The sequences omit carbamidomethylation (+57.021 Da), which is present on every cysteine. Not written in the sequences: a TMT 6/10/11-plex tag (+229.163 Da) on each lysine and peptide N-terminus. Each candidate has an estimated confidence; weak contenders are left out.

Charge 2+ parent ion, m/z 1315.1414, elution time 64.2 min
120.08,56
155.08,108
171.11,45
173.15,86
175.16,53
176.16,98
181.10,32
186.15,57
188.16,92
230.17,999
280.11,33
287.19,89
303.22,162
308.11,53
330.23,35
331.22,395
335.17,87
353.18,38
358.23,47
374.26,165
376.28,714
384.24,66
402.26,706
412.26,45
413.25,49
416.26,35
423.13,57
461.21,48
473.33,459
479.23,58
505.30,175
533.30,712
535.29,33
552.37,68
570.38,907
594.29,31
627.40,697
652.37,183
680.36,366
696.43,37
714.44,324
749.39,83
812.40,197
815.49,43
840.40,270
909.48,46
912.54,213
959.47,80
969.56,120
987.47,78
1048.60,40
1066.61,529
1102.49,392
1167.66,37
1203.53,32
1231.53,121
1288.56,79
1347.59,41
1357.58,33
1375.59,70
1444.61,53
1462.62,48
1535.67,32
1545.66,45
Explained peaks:
- tag ion, 230.17
- y3, 570.38
- y1, 376.28
- b3, 533.30
- b2, 402.26
- y4, 627.40
- y9, 1066.61
- y2, 473.33
- b1, 331.22
- b7, 1102.49
- b4, 680.36
- y5, 714.44
- b5, 840.40
- y7, 912.54
- a5, 812.40
- a4, 652.37
- a3, 505.30
- a2, 374.26
- a1, 303.22
- b8, 1231.53
- y8, 969.56
- internal PG, 155.08
- a6, 959.47
- b9, 1288.56
- b6, 987.47
- b10, 1375.59
- y3-H2O, 552.37
- b2-H2O, 384.24
- internal CFD, 423.13
- immonium F, 120.08
- internal FC, 308.11
- b11-H2O, 1444.61
- b11, 1462.62
- b12-H2O, 1545.66
- y6, 815.49
- a10, 1347.59
- y9-H2O, 1048.60
- internal TPGP, 353.18
- y10, 1167.66
- y5-H2O, 696.43
- b10-H2O, 1357.58
- internal FC-CO, 280.11
- a8, 1203.53
Suggested sequence: TAMFCFDEGSSTPGPTSGPPK
ID confidence: almost certain
PTMs: only the fixed ones
Chemical formula: C109[13C]8H179N25[15N]2O37S2
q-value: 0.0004
Protein: Synaptopodin 2-like protein (Synpo2l, Q8BWB1)
Protein positions: 859-879
Taxon: Mus musculus
Precursor neutral mass: 2628.268 Da

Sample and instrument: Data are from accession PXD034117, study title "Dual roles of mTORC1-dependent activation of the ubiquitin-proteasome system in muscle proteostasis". The sample derives from Mus musculus. Recorded for this sample: material: skeletal muscle. Proteins were digested with trypsin. The spectra were recorded on Q Exactive HF.